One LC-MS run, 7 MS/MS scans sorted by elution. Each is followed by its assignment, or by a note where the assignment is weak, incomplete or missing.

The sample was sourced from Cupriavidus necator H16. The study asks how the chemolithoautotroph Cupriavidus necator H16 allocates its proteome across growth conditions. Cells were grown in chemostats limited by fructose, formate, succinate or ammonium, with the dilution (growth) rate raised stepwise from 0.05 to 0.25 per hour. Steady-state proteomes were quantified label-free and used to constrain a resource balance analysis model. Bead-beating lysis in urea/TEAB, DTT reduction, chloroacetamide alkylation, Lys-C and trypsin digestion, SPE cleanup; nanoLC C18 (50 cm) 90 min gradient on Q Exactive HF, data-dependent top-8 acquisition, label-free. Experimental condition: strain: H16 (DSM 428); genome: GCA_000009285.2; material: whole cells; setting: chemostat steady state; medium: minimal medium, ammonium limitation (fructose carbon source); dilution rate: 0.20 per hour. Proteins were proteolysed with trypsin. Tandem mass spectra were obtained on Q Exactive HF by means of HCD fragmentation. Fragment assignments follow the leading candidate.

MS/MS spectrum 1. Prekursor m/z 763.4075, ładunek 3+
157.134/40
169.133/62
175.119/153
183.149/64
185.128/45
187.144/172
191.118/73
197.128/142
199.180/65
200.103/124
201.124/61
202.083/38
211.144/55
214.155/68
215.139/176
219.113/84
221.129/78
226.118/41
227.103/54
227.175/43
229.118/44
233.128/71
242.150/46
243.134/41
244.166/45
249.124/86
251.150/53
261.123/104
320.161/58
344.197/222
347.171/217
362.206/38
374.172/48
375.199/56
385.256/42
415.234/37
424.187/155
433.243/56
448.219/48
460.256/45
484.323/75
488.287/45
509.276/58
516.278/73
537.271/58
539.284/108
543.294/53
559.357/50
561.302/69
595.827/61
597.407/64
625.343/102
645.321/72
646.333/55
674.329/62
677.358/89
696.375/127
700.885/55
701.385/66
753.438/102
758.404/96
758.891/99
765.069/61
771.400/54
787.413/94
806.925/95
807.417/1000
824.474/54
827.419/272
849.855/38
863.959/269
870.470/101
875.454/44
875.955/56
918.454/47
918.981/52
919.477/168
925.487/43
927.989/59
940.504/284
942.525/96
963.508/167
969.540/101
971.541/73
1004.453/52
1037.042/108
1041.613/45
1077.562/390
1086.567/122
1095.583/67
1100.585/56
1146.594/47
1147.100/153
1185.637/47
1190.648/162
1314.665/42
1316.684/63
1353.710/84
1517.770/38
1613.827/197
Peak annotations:
807.417  y13^2
1077.562  y9
940.504  y8
827.419  y7
863.959  y14^2
344.197  b3-18
347.171  internal-FAQ
1613.827  y13
215.139  b2
187.144  a2
919.477  y15-17^2
963.508  y16^2
1190.648  y10
424.187  internal-PYY
175.119  y1
197.128  b2-18
696.375  y6
200.103  internal-AQ
539.284  y9^2
1037.042  y17^2
261.123  internal-PY
625.343  y5
758.891  y12^2
787.413  b13-18^2
677.358  y11^2
249.124  internal-TF
219.113  internal-FA
1353.710  y11
221.129  internal-TF-28
191.118  internal-FA-28
233.128  internal-PY-28
561.302  b5
214.155  internal-QL-28
183.149  internal-LP-28
674.329  internal-PYYLH
595.827  y10^2
927.989  y15^2
537.271  internal-LPYY
320.161  internal-TFA
433.243  b4
375.199  y3
211.144  internal-LP
251.150  internal-LH
543.294  b5-18
918.981  y15-18^2
448.219  internal-TFAQ
242.150  internal-QL
488.287  y4
460.256  internal-FAQL
185.128  internal-LA
157.134  internal-LA-28
362.206  b3
415.234  b4-18
Best hit: LTFAQLPYYLHLMAHLAER with an M+1 precursor (confidence 99%)
Molecular formula: C108H163N27O26S | Theoretical neutral mass: 2286.1983 Da

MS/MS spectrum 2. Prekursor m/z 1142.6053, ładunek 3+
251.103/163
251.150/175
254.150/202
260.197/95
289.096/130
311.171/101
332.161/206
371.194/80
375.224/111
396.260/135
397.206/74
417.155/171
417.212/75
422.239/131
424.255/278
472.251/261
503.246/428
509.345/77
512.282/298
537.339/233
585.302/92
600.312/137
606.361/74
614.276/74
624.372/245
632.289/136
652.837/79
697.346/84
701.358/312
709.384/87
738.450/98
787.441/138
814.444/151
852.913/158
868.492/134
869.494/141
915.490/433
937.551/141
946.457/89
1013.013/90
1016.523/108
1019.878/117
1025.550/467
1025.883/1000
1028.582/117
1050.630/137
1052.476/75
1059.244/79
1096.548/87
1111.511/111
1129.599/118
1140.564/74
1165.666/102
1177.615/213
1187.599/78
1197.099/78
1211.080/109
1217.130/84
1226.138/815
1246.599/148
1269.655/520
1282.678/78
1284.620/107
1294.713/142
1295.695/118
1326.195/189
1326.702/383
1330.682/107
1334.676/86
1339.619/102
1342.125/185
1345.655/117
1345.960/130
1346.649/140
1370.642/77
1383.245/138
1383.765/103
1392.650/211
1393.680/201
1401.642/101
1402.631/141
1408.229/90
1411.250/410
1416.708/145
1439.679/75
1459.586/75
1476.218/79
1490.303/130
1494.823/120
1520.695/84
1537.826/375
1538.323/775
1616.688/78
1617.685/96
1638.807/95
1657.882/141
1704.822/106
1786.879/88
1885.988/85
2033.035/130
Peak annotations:
1025.883  y28^3 13C
1226.138  y21^2
1538.323  y28^2 13C
1269.655  y22^2
1025.550  y28^3
1411.250  y25^2
1326.702  y23^2 13C
1537.826  y28^2
512.282  y4
424.255  internal-PGVGL
537.339  internal-PGVGLI
1177.615  y20^2
332.161  b3-18
254.150  internal-VPG
1326.195  y23^2
251.103  b2
1294.713  y11
869.494  b9-18 13C
937.551  y8
1657.882  y14
1050.630  y9
868.492  b9-18
1494.823  y13
375.224  y3
1165.666  y10
311.171  internal-PGVG
738.450  y6
260.197  y2
585.302  b6-18
1334.676  b25-18^2
1885.988  y16
1217.130  y21-18^2
697.346  internal-PPHHDI
1187.599  b22^2
Best hit: YSVPGVGLISPPPHHDIYSIEDLAQLIHDLK with an M+2 precursor (confidence 99%)
Molecular formula: C158H243N39O46 | Theoretical neutral mass: 3422.7874 Da

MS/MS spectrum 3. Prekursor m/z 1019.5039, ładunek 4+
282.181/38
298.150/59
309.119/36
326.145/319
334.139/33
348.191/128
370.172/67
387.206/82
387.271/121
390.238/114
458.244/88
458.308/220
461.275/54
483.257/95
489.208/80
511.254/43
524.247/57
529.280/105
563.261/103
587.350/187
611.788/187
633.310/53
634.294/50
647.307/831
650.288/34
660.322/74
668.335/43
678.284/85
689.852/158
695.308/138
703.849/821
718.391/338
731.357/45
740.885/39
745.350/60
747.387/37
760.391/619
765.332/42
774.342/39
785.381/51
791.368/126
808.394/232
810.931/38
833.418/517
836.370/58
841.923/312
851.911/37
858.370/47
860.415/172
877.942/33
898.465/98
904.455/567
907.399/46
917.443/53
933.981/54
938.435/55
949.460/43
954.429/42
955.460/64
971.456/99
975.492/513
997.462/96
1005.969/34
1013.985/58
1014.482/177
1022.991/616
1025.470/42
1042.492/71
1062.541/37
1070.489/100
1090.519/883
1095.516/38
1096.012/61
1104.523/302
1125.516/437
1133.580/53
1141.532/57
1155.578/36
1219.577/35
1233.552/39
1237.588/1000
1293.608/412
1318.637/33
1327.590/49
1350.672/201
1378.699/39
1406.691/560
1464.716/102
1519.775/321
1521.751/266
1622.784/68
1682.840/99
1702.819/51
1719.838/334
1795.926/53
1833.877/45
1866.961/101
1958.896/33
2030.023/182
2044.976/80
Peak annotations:
1237.588  y11
1090.519  y10
647.307  b13^2
703.849  b14^2
760.391  b15^2
1022.991  y19^2
904.455  y8
1406.691  b14
833.418  y7
975.492  y9
1125.516  b11
1293.608  b13
718.391  y6
1719.838  y16
1519.775  b15
326.145  internal-PNN
841.923  b16^2
1104.523  y20^2
458.308  y4
1350.672  y12
587.350  y5
611.788  b12^2
2030.023  b19
1014.482  y19-17^2
348.191  internal-YLA
387.271  y3
390.238  internal-IIY
529.280  b6
563.261  b11^2
1464.716  y13
1866.961  b18
1682.840  b16
898.465  b17^2
997.462  b10
483.257  internal-PTGNL
458.244  b5
387.206  b4
489.208  internal-YPNN
2044.976  y19
660.322  b7
1622.784  y15
370.172  internal-NPTG
1096.012  y20-17^2
1013.985  y19-18^2
524.247  internal-PNNPT
461.275  internal-AIIY
933.981  b18^2
917.443  y17^2
1795.926  b17
1702.819  y16-17
731.357  b8
1833.877  y17
511.254  internal-YLAY
1378.699  a14
282.181  internal-PAI
1095.516  y20-18^2
851.911  y16-17^2
1219.577  y11-18
334.139  internal-FDA
Best hit: AAMLAAMAEHQPAIIYLAYPNNPTGNLFDAADMEAIVR with an M+1 precursor (confidence 99%)
Molecular formula: C181H281N47O54S3 | Theoretical neutral mass: 4072.9849 Da

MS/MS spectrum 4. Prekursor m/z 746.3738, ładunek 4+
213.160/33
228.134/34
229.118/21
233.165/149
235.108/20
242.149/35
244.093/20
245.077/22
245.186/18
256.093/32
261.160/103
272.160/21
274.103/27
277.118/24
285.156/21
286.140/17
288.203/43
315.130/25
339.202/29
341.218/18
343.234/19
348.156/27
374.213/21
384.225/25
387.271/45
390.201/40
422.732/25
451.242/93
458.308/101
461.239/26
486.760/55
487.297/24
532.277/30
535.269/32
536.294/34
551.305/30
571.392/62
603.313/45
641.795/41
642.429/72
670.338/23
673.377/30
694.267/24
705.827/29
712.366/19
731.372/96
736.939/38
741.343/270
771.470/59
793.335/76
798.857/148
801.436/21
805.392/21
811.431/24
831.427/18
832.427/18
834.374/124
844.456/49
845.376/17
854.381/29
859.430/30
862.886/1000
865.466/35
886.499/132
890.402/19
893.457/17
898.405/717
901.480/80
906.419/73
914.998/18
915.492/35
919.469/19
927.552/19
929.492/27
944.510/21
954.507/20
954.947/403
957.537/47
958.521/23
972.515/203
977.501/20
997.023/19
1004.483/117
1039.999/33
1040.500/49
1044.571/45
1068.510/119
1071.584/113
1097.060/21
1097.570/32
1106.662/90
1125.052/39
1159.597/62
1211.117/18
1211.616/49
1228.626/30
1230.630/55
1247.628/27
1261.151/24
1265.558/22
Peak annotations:
862.886  y16^2
898.405  y17^2
954.947  y18^2
741.343  y13^2
972.515  b10
233.165  a2
798.857  y14^2
834.374  y15^2
1068.510  y21^2
1004.483  y19^2
1071.584  b11
261.160  b2
731.372  b7
901.480  b9
1040.500  y20^2 13C
844.456  b8
603.313  b6
641.795  y11^2
390.201  b3
1125.052  y22^2
242.149  internal-QL
228.134  internal-GAV
213.160  internal-VL
1039.999  y20^2
551.305  y4
532.277  b5
854.381  y16-17^2
705.827  y12^2
348.156  internal-FEA
461.239  b4
384.225  internal-AAQL
315.130  internal-DAQ
277.118  internal-FE
1265.558  y11-17
805.392  y7-17
954.507  b10-18
244.093  internal-GAD
341.218  internal-LGAV
893.457  y8
Best hit: LFEAAAQLGAVLAGADAQMEEAAAEYGRR with an M+3 precursor (confidence 99%)
Molecular formula: C128H203N37O43S | Theoretical neutral mass: 2978.4556 Da

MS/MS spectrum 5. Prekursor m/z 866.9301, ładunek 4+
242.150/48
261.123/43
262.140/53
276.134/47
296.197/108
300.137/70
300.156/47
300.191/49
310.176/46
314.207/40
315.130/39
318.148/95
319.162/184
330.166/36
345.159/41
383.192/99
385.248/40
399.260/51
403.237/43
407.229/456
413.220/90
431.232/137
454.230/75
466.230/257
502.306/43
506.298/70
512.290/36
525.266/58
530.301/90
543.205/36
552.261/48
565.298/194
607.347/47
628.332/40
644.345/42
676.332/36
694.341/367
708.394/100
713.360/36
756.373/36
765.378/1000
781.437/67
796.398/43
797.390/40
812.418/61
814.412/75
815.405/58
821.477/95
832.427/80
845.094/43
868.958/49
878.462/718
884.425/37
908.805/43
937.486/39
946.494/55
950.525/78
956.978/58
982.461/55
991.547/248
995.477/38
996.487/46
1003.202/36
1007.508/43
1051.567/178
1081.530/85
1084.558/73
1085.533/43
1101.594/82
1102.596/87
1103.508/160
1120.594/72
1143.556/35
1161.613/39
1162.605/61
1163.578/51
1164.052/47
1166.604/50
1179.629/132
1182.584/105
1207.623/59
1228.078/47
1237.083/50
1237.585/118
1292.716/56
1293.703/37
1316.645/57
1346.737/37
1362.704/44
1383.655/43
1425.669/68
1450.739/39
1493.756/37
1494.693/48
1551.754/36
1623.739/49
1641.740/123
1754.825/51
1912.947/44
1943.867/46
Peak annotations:
765.378  y7
878.462  y8
694.341  y6
466.230  y4
991.547  y9
565.298  y5
319.162  y3
431.232  b4
1237.585  b23^2 13C
296.197  internal-LVT-18
383.192  y7^2
318.148  b3
413.220  b4-18
530.301  b5
832.427  b8
814.412  b8-18
1120.594  y10
300.137  b3-18
1207.623  y11
815.405  b8-17
956.978  b17^2
1316.645  y24^2
262.140  y2
1237.083  b23^2
300.191  internal-SLV
1228.078  b23-18^2
300.156  internal-AEV
1164.052  b22-17^2
1912.947  b17
502.306  a5
403.237  a4
1007.508  b18^2
644.345  b6
314.207  internal-LVT
512.290  b5-18
713.360  b7-18
676.332  y6-18
330.166  internal-SEL
1551.754  y15
Best hit: VMSLVNSTPEFTEQHLVTN[+0.9840]GASELLAEVFGDK with an M+1 precursor (confidence 90%)
Molecular formula: C152H239N37O53S | Theoretical neutral mass: 3462.6865 Da

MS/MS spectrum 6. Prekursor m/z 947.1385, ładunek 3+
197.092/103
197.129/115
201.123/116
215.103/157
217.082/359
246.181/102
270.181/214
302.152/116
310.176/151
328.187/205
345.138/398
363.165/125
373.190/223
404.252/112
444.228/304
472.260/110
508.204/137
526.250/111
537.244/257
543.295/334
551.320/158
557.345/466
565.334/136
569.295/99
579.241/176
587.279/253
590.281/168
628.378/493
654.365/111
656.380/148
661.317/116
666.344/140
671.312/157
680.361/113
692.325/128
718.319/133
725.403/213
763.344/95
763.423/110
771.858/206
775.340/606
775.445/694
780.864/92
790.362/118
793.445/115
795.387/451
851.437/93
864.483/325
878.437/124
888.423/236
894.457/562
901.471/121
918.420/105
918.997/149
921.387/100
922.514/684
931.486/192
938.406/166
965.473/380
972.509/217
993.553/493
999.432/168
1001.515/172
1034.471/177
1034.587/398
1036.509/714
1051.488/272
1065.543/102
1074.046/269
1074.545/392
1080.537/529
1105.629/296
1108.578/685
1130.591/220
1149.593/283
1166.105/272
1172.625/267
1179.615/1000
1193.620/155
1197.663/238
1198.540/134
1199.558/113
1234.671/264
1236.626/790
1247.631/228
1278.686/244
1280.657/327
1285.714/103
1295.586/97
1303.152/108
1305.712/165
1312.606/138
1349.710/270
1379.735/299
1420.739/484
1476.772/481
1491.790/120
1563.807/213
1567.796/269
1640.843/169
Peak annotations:
894.457  y8
1080.537  y9
1476.772  y13
795.387  y7
345.138  b3
1074.545  y19^2 13C
217.082  b2
1280.657  y11
1166.105  y21^2
1074.046  y19^2
1247.631  y22^2
1130.591  y20^2
1563.807  y14
579.241  b5
551.320  y5
1193.620  y10
666.344  y6
508.204  b4
692.325  b6
363.165  internal-QYA
404.252  y4
1303.152  y23-17^2
246.181  y2
Best hit: SEQYALGLFEHSPVSLWVEDFSAVK with an M+1 precursor (confidence 99%)
Molecular formula: C132H192N30O40 | Theoretical neutral mass: 2837.3912 Da

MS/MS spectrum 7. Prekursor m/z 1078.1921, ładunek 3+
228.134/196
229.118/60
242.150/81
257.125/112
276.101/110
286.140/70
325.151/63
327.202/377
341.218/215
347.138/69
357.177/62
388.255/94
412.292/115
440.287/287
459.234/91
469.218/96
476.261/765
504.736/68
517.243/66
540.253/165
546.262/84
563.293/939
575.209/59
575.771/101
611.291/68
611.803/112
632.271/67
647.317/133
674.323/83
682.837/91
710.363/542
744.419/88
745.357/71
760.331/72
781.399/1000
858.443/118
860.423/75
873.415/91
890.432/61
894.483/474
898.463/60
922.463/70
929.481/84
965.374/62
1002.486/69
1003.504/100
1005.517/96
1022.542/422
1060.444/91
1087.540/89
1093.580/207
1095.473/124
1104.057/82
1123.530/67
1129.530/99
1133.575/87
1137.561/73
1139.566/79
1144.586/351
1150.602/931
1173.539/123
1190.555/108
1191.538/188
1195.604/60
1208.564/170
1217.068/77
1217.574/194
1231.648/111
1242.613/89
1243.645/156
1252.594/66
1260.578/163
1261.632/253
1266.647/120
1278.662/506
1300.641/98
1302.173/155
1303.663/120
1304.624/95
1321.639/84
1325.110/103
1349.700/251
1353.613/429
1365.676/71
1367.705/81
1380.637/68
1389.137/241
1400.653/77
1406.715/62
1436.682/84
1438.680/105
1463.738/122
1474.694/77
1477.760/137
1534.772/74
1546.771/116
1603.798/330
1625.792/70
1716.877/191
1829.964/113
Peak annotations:
781.399  y7
563.293  y5
1150.602  y11
476.261  y4
710.363  y6
1278.662  y12
894.483  y8
1022.542  y9
1261.632  y12-17
1349.700  y13
1093.580  y10
1191.538  b11-17
1208.564  b11
1477.760  y14
1095.473  b10
257.125  internal-AQG
276.101  internal-M[+15.9949]Q
1190.555  b11-18
1003.504  y19-17^2
1005.517  y9-17
1304.624  b12-17
459.234  y4-17
1133.575  y11-17
546.262  y5-17
1321.639  b12
1436.682  b13
242.150  internal-QL
286.140  internal-LDG
347.138  internal-M[+15.9949]QA
965.374  b9-17
357.177  internal-DQL
229.118  internal-LD
575.209  b6-17
Best hit: GNFN[+0.9840]GTFDQLILDGLM[+15.9949]QAQGAQIAFSPGFR with an M+2 precursor (confidence 75%); alternatively GN[+0.9840]FNGTFDQLILDGLM[+15.9949]QAQGAQIAFSPGFR with an M+2 precursor (confidence 15%)